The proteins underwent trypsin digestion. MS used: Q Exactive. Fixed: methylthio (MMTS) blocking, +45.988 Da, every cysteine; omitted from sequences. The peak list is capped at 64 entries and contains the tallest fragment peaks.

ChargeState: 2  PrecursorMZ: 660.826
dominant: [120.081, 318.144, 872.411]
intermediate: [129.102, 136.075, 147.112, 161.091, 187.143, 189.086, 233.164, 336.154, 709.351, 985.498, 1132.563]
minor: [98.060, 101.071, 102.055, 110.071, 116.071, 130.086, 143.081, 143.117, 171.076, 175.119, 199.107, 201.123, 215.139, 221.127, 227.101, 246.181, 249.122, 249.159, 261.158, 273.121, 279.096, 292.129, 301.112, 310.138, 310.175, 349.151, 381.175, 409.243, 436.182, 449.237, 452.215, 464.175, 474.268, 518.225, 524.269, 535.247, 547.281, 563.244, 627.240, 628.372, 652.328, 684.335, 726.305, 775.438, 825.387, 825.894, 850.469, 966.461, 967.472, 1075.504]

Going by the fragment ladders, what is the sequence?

Precursor at m/z 660.826 and 2+, hence neutral mass 1319.637 Da.

y series, C-terminal residue first, counted from water plus a proton (19.018):
y1 147.112: +128.094 = K
y2 246.181: +99.069 = V
y3 409.243: +163.062 = Y
y4 524.269: +115.026 = D
y5 652.328: +128.059 = Q
y6 709.351: +57.023 = G
y7 872.411: +163.060 = Y
y8 985.498: +113.087 = L/I
y9 1132.563: +147.065 = F
The gap from the last y ion to the whole peptide (MH+) is 188.08, which corresponds to a gap (could be G + M, or S + T, in either order)

Stepping through the b ions from the N-terminus, beginning from a proton (1.007):
b2 189.086: +188.079 = a gap (could be G + M, or S + T, in either order)
b3 336.154: +147.068 = F
b4 449.237: +113.083 = L/I

Together the steps give [188.079 Da]FLYGQDYVK, with each open stretch written as its mass. Read L as L or I.

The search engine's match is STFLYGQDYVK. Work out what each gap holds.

188.079: ST, 188.080 by calculation
Whole peptide: calculated 1319.640 Da, measured 1319.637.

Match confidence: 99%
Fragment ions: 101.071 Imm-Q, 120.081 Imm-F, 129.102 y1-H2O, 130.086 y1-NH3, 136.075 Imm-Y, 147.112 y1, 161.091 a2, 171.076 b2-H2O, 189.086 b2, 221.127 int TF-CO, 233.164 int FL-CO, 246.181 y2, 249.122 int TF, 261.158 int FL, 279.096 int DY, 301.112 int GQD, 318.144 b3-H2O, 336.154 b3, 349.151 int YGQ, 409.243 y3, 449.237 b4, 464.175 int YGQD, 524.269 y4, 652.328 y5, 709.351 y6, 872.411 y7, 985.498 y8, 1132.563 y9